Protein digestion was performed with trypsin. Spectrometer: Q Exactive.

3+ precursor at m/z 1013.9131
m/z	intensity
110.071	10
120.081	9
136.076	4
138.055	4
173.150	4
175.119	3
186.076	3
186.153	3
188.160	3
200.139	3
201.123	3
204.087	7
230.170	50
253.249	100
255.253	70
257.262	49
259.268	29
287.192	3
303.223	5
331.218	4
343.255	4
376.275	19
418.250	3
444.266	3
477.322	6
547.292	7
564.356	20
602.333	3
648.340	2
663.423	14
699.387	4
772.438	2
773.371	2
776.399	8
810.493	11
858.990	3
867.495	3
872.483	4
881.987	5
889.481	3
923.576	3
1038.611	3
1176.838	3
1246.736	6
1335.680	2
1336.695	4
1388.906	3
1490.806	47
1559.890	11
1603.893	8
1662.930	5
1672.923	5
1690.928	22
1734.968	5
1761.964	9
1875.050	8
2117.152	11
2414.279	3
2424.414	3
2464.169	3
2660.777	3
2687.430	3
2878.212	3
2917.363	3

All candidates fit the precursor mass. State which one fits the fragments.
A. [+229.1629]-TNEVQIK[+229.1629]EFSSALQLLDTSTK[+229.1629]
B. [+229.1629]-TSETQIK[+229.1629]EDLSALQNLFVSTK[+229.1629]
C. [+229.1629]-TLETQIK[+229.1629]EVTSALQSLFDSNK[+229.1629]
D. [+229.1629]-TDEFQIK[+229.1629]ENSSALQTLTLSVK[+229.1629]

B.

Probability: 0.99
Peak assignments:
whole tag 230.17
b9 1490.81
b11 1690.93
y3 564.36
y1 376.28
y4 663.42
y5 810.49
b15 2117.15
immonium F 120.08
b12 1761.96
b13 1875.05
b10 1603.89
b5 776.40
b3 547.29
y2 477.32
b7 1246.74
b11-18 1672.92
a11 1662.93
a1 303.22
b1 331.22
b12-18^2 872.48
b6 889.48
internal K[+229.1629]ED 602.33
y6 923.58
b2 418.25
b4 648.34